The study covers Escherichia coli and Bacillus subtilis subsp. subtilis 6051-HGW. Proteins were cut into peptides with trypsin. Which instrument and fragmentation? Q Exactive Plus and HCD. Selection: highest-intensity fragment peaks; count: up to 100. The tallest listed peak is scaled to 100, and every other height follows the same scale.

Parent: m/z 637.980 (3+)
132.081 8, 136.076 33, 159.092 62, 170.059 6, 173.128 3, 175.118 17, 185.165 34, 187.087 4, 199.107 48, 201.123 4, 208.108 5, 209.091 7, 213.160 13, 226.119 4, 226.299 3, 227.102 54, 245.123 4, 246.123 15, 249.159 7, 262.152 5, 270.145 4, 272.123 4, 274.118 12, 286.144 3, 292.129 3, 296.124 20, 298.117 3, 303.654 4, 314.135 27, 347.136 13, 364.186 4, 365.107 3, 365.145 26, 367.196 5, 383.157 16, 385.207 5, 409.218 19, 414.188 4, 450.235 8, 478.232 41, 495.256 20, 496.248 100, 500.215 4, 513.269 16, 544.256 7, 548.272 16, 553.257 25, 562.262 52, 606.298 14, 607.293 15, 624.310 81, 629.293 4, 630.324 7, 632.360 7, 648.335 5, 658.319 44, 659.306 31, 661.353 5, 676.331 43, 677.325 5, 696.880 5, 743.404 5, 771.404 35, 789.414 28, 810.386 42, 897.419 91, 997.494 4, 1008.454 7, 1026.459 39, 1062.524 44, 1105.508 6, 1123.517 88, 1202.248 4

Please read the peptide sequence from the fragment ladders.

Precursor m/z = 637.980, charge = 3+, neutral mass = 1910.918 Da.

With water plus a proton (19.018) as the starting point, the y ladder from the C-terminus reads:
y1 175.118: +156.100 = R
y2 262.152: +87.034 = S
y3 409.218: +147.066 = F
y4 496.248: +87.030 = S
y5 624.310: +128.062 = Q
y6 810.386: +186.076 = W
y7 897.419: +87.033 = S
y8 1026.459: +129.040 = E
y9 1123.517: +97.058 = P
From the last y ion up to MH+: 788.41 = a gap (residues unknown)

From a start of one proton (1.007), the b ions read from the N-terminal end:
b2 226.119: +225.112 = perhaps P + Q (order unknown)
b? 513.269: +287.150 = perhaps M + R (order unknown)
b? 676.331: +163.062 = Y
b? 789.414: +113.083 = L/I

Combined: [225.112 Da][287.150 Da]YLPESWQSFSR. These steps give only the mass of each gap. Read L as L or I.

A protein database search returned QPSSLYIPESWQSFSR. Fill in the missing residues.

QP weighs 225.111, for the gap of 225.112.
SSL weighs 287.148, for the gap of 287.150.
Total: 1910.916 Da calculated, 1910.918 Da from the precursor.

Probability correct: 0.99
Matched peaks: y_4 496.25, y_7 897.42, y_9 1123.52, y_5 624.31, immonium W 159.09, PE internal 227.10, y_9 2+ 562.26, PE-CO internal 199.11, b_6-H2O 658.32, b_6 676.33, y_6 810.39, y_8 1026.46, b_7-H2O 771.40, immonium Y 136.08, b_6-NH3 659.31, b_7 789.41, PES internal 314.14, y_9-H2O 2+ 553.26, b_3-NH3 296.12, b_5-H2O 495.26, y_3 409.22, y_1 175.12, PSSLY internal 548.27, b_4-NH3 383.16, b_5 513.27, SW-CO internal 246.12, y_5-H2O 606.30, SW internal 274.12, b_2-NH3 209.09, y_8-H2O 1008.45, y_9-H2O 1105.51, a_6 648.34, y_2 262.15, PSSLYI internal 661.35, PSSL internal 385.21, b_2-H2O 208.11, y_2-NH3 245.12, b_9-H2O 997.49, PESW internal 500.22, y_5-H2O 2+ 303.65, SLY internal 364.19, SL internal 201.12, b_2 226.12, PSS internal 272.12, SL-CO internal 173.13